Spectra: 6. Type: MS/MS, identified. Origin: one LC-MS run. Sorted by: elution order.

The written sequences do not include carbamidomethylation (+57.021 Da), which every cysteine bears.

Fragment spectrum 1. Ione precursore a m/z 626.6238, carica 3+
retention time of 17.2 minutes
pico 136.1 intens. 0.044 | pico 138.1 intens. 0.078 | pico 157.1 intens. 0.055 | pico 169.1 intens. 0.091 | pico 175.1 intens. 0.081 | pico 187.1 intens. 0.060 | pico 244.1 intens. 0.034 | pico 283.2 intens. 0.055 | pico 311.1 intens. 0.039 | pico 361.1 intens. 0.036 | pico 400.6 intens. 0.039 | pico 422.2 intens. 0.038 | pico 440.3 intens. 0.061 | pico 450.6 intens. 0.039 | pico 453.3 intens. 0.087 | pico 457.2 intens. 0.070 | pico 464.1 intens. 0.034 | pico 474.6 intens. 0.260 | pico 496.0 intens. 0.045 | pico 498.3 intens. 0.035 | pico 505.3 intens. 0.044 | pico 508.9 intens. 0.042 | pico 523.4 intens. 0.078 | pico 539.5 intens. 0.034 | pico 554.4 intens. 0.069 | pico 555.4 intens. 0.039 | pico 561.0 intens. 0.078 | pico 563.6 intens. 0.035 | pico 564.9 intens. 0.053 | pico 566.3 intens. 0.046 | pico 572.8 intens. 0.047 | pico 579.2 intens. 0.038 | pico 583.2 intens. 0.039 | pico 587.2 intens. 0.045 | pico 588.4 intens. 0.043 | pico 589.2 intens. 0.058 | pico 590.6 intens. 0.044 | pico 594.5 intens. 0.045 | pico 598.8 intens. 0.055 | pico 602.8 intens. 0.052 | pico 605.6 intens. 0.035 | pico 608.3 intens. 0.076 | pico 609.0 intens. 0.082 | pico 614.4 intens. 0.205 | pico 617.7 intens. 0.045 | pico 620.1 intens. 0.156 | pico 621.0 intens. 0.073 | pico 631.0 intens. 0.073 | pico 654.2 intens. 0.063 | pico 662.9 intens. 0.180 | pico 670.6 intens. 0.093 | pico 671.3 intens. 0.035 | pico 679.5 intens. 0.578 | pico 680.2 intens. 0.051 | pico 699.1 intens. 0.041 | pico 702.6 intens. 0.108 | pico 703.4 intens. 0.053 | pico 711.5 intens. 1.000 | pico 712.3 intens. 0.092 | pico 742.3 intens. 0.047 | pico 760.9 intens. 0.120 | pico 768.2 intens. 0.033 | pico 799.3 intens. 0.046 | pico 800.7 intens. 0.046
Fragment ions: y1 at 175.1, y3 at 361.1, y4 at 498.3, y6 at 742.3, y7 at 799.3, y11++ at 614.4, y12++ at 662.9, y13++ at 711.5, y13+++ at 474.6, b5 at 457.2, b6 at 554.4, y13-H2O++ at 702.6
Interpretation: VGEGNPPVNNTGPM[Oxidation]HGER
Estimated confidence: 99%
Calculated mass: 1876.8486 Da | Explained intensity: 38% | Measured neutral mass: 1876.850 Da

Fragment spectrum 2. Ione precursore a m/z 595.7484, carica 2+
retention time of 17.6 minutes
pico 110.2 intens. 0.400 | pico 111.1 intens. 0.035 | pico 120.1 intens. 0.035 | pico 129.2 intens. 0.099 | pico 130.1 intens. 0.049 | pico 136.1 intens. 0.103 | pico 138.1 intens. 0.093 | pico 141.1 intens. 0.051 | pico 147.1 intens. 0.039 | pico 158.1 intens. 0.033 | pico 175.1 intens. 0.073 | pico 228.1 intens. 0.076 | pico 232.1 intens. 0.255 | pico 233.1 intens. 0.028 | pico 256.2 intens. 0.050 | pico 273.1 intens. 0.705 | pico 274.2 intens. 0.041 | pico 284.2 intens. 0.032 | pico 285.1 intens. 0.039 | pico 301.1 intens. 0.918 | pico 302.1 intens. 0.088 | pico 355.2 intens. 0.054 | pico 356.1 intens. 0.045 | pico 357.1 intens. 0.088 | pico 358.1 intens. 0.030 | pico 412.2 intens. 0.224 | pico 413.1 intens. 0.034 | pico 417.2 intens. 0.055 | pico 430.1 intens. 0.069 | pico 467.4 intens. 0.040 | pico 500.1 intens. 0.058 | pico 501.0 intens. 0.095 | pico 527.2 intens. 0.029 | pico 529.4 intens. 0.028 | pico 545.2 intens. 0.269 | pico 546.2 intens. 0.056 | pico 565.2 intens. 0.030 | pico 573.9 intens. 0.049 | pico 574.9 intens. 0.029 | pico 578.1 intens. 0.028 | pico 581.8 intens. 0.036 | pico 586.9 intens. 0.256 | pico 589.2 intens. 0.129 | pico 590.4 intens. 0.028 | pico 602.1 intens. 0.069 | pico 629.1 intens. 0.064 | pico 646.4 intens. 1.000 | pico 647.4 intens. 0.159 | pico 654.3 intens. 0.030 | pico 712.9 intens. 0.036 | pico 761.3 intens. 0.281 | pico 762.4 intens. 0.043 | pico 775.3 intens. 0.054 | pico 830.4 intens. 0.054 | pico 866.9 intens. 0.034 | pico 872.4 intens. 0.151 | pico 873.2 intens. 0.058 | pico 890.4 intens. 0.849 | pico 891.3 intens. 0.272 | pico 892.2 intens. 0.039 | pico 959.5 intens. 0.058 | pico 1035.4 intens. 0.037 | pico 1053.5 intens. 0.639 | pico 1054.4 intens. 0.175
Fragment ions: y1 at 175.1, y2 at 232.1, y5 at 589.2, y6 at 646.4, y7 at 761.3, y8 at 890.4, y9 at 1053.5, b2 at 301.1, b3 at 430.1, b4 at 545.2, b5 at 602.1, b7 at 830.4, b8 at 959.5, y1-NH3 at 158.1, y8-H2O at 872.4, y9-H2O at 1035.4, b3-H2O at 412.2, a2 at 273.1, precursor-H2O++ at 586.9, Imm-Y at 136.1, b4 M+1 at 546.2, y5 M+1 at 590.4, y6 M+1 at 647.4, y7 M+1 at 762.4, y8-H2O M+1 at 873.2, y8 M+1 at 891.3, y9 M+1 at 1054.4
Interpretation: HYEDGPMEGR
Estimated confidence: 99%
Calculated mass: 1189.4822 Da | Explained intensity: 77% | Protein: DNA-directed RNA polymerase subunit beta' (rpoC, A0A147I2Q2) | Measured neutral mass: 1189.482 Da

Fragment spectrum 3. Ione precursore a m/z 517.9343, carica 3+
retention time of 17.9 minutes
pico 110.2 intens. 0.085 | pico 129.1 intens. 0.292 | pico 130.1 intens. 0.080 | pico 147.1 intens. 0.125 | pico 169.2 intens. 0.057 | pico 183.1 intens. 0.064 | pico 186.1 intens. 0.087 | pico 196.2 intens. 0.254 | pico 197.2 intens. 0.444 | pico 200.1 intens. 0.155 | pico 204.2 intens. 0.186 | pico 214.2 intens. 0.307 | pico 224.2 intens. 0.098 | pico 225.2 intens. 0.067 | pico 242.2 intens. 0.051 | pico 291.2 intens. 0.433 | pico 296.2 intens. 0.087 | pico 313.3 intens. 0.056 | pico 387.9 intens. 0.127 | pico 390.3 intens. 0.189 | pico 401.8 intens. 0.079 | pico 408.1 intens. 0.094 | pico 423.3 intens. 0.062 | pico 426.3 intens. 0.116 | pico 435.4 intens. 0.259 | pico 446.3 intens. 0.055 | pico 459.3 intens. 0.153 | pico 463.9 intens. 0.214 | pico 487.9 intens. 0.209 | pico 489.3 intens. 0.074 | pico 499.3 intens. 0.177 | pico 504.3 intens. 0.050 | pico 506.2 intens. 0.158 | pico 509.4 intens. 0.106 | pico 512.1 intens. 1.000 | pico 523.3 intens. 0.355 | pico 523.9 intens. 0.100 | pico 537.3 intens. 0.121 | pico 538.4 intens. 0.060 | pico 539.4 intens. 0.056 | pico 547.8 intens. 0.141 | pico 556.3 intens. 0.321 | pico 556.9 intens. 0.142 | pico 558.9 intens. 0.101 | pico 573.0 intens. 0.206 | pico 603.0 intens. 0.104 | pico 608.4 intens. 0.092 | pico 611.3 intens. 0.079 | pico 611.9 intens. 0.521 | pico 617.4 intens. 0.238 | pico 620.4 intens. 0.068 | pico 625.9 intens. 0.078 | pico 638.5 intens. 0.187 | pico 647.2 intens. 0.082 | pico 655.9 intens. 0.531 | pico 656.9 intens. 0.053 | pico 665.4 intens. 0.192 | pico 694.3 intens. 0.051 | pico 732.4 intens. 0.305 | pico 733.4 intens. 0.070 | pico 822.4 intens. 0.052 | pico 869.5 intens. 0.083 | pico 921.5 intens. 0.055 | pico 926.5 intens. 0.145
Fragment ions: y1 at 147.1, y2 at 204.2, y3 at 291.2, y4 at 390.3, y5 at 489.3, y7 at 617.4, y8 at 732.4, y9 at 869.5, y9++ at 435.4, y10 at 926.5, y10++ at 463.9, y11++ at 499.3, y12++ at 556.3, y13++ at 620.4, y14++ at 655.9, b2 at 242.2, b3 at 313.3, y1-H2O at 129.1, y2-H2O at 186.1, y9-H2O++ at 426.3, b2-H2O at 224.2, b3-NH3 at 296.2, b4-H2O at 423.3, b5-H2O at 537.3, b6-H2O at 608.4, b7-H2O at 665.4, b8-H2O++ at 401.8, b9-H2O++ at 459.3, b10-H2O++ at 487.9, b11-H2O++ at 523.3, b12-H2O++ at 573.0, a2 at 214.2, precursor-H2O+++ at 512.1, Imm-H at 110.2, y8 M+1 at 733.4
Interpretation: QIAQNAGHDGAVVSGK
Estimated confidence: 99%
Calculated mass: 1550.7801 Da | Explained intensity: 66% | Protein: Chaperonin GroEL (groL, A0ABU5LUD5) | Measured neutral mass: 1550.781 Da

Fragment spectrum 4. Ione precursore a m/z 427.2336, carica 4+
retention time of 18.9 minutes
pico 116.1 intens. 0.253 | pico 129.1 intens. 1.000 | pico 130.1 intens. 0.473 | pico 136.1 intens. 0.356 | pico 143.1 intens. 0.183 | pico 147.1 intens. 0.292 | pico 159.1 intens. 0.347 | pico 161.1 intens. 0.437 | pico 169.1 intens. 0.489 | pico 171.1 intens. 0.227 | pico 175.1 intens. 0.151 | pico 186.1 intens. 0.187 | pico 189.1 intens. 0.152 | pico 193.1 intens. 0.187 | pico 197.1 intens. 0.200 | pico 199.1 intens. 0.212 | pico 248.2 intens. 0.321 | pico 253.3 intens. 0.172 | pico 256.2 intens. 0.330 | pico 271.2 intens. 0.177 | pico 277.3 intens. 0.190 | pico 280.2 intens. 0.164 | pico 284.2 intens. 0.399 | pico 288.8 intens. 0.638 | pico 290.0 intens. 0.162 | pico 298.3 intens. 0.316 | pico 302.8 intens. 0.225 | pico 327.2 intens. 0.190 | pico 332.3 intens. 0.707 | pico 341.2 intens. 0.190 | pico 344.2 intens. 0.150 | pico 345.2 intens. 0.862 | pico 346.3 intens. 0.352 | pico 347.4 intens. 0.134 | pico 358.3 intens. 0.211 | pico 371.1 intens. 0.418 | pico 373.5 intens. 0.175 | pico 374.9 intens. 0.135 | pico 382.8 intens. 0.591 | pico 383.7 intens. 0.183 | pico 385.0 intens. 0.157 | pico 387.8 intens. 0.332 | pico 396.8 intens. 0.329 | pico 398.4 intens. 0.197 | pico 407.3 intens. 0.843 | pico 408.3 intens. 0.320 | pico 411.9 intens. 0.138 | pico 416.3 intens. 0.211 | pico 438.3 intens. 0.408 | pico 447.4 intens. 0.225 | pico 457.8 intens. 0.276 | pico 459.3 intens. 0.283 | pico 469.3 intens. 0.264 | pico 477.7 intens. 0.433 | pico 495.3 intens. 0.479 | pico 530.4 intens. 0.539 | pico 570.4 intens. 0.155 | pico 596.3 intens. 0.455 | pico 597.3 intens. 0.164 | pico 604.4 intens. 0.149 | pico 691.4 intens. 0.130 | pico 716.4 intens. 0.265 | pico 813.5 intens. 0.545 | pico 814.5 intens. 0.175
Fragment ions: y1 at 147.1, y2 at 248.2, y3 at 345.2, y5 at 530.4, y6 at 716.4, y7 at 813.5, y8++ at 457.8, y10+++ at 371.1, b2 at 189.1, b5 at 459.3, b6 at 596.3, b8++ at 396.8, b9++ at 447.4, y1-H2O at 129.1, y3-H2O at 327.2, b2-H2O at 171.1, a2 at 161.1, Imm-W at 159.1, b6 M+1 at 597.3, y7 M+1 at 814.5
Interpretation: TSGGRHPVTPWGKPTK
Estimated confidence: 99%
Calculated mass: 1704.9060 Da | Explained intensity: 37% | Measured neutral mass: 1704.905 Da

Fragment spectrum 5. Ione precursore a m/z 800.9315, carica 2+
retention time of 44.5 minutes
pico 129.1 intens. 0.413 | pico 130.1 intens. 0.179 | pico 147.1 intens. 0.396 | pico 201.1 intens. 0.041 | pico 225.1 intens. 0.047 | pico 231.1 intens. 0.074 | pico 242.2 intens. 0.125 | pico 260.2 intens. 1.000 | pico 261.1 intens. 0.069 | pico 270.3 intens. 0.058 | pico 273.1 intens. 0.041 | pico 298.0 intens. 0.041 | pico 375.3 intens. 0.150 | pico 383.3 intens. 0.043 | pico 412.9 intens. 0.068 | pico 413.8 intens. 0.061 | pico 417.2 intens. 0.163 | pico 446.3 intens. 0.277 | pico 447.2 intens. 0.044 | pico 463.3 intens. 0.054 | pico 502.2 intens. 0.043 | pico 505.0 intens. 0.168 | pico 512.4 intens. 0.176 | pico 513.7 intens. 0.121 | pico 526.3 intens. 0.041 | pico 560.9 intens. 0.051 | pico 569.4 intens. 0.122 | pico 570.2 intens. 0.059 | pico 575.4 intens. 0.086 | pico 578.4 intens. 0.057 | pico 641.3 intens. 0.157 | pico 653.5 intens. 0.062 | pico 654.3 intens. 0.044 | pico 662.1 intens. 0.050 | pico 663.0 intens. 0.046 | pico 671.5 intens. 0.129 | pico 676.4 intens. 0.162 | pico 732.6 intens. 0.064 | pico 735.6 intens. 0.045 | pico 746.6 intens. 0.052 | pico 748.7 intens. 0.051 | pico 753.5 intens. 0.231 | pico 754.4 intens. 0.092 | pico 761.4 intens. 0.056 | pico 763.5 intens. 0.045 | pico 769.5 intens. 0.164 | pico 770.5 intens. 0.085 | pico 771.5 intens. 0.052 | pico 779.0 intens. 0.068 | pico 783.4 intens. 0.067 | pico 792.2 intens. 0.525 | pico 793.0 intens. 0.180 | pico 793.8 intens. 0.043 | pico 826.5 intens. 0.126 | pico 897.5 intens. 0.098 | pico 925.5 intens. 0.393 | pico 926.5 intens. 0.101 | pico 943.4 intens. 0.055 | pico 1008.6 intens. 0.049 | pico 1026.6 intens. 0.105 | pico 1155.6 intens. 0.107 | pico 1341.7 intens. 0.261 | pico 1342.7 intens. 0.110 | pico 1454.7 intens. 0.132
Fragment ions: y1 at 147.1, y2 at 260.2, y3 at 375.3, y4 at 446.3, y5 at 575.4, y6 at 676.4, y8++ at 417.2, b2 at 270.3, b3 at 383.3, b4 at 512.4, b5 at 641.3, b6 at 769.5, b7 at 826.5, b8 at 925.5, b8++ at 463.3, b9 at 1026.6, b9++ at 513.7, b10 at 1155.6, b10++ at 578.4, b12 at 1341.7, b12++ at 671.5, b13 at 1454.7, b9-H2O at 1008.6, b9-H2O++ at 505.0, a1 at 129.1, a8 at 897.5, a2 or y2-H2O at 242.2, precursor-H2O++ at 792.2, y4 M+1 at 447.2, b6 M+1 at 770.5, b8 M+1 at 926.5, b12 M+1 at 1342.7
Interpretation: RLLEEQGVTEADLK
Estimated confidence: 99%
Calculated mass: 1599.8468 Da | Explained intensity: 73% | Protein: Pyruvate dehydrogenase E1 component subunit alpha (pdhA, A0A147J320) | Measured neutral mass: 1599.848 Da

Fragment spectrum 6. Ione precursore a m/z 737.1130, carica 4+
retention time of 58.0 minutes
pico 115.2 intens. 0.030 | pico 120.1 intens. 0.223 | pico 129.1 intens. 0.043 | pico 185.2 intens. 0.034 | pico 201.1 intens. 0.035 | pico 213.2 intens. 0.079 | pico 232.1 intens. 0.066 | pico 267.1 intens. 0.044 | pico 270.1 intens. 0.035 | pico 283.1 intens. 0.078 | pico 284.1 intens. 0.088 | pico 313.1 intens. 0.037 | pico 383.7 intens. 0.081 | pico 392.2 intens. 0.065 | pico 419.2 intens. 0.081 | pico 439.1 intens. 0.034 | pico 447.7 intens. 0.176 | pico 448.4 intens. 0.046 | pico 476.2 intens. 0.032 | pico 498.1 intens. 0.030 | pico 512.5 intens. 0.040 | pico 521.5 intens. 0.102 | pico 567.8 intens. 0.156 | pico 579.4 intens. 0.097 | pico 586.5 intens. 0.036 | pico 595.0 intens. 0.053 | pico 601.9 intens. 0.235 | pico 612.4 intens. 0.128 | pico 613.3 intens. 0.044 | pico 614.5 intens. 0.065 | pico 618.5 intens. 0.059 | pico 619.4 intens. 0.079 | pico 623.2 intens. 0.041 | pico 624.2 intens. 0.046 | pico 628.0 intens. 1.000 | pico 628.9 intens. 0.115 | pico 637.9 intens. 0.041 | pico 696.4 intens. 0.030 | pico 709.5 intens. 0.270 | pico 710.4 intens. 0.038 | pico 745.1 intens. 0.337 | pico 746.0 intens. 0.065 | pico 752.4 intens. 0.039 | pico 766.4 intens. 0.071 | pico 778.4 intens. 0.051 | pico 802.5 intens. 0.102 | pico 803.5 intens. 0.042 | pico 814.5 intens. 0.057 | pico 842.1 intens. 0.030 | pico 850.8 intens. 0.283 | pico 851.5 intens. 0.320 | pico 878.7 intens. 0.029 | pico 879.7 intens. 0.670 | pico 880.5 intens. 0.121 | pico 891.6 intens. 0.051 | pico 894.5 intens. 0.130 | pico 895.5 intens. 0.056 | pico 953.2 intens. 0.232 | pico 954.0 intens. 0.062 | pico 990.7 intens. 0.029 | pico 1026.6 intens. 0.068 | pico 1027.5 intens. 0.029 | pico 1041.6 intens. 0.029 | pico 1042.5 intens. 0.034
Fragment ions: y2 at 232.1, y11++ at 579.4, y12++ at 628.0, y14++ at 745.1, y15++ at 802.5, y16++ at 850.8, y16+++ at 567.8, y17++ at 879.7, y18++ at 953.2, y19++ at 1026.6, b4 at 313.1, b7 at 612.4, b9 at 766.4, b9++ at 383.7, b10 at 894.5, b10++ at 447.7, b11 at 1041.6, b11++ at 521.5, y10-H2O at 1042.5, a2 at 115.2, b8 or y13++ at 709.5, Imm-F at 120.1, b7 M+1 at 613.3, b10 M+1 at 895.5
Interpretation: AAGLKGNPGQFFGPDAYPPSAQREGAEGR
Estimated confidence: 99%
Calculated mass: 2944.4216 Da | Explained intensity: 64% | Measured neutral mass: 2944.423 Da

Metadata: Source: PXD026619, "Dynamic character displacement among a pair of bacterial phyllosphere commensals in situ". Species listed for the study: Rhizobium sp. Leaf68 and Sphingomonas sp. Leaf257. Enzymatic digestion was performed using trypsin. MS/MS on Orbitrap Fusion, fragmentation by HCD. Fragment tolerance: 0.5 m/z.